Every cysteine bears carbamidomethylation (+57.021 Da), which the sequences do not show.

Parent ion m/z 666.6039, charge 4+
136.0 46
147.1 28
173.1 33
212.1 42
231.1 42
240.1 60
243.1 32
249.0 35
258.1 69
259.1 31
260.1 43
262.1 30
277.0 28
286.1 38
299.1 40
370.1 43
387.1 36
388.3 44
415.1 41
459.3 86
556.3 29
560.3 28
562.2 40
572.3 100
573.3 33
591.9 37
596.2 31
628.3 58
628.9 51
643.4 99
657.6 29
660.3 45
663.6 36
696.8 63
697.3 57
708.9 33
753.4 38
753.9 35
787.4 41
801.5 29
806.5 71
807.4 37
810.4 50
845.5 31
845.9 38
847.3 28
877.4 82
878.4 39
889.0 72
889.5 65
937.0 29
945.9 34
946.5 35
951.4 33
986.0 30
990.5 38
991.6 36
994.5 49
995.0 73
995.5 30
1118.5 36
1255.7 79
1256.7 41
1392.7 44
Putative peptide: N(+0.98)GLEFNPNSAIIHHQLAYALAQIK (confidence 0.95)
Modifications: deamidation on N1
Molecular formula: C121H187N33O35
Error: -0.1 ppm
Share of listed intensity explained: 60%
Bonds covered: 22 of 23
From protein: TPR repeat (Tery_1499, Q115N9)
Neutral mass: 2662.386 Da
Assignments:
136.0  imm Y
147.1  y(1)
173.1  b(2)
258.1  a(3)
260.1  y(2)
286.1  b(3)
388.3  y(3)
415.1  b(4)
459.3  y(4)
560.3  y(10)^2+
562.2  b(5)
572.3  y(5)
573.3  y(5) M+1
643.4  y(6)
657.6  y(18)-H2O^3+ or y(18)-NH3^3+
663.6  y(18)^3+
696.8  y(12)^2+
753.4  y(13)^2+
801.5  y(14)-NH3^2+ or y(14)-H2O^2+
806.5  y(7)
807.4  y(7) M+1
810.4  y(14)^2+
845.9  y(15)^2+
877.4  y(8)
878.4  y(8) M+1
889.0  y(16)^2+
937.0  y(17)-H2O^2+
946.5  y(17)^2+
986.0  y(18)-NH3^2+ or y(18)-H2O^2+
990.5  y(9)
995.0  y(18)^2+
1118.5  y(10)
1255.7  y(11)
1256.7  y(11) M+1
1392.7  y(12)

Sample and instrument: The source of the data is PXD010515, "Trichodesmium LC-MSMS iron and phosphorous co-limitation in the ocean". Taxon: Trichodesmium erythraeum IMS101. Sample conditions: strain: IMS101. Proteins were digested with trypsin. Data acquired on Orbitrap Fusion. Low-resolution MS/MS; allow 0.5 m/z on fragment masses.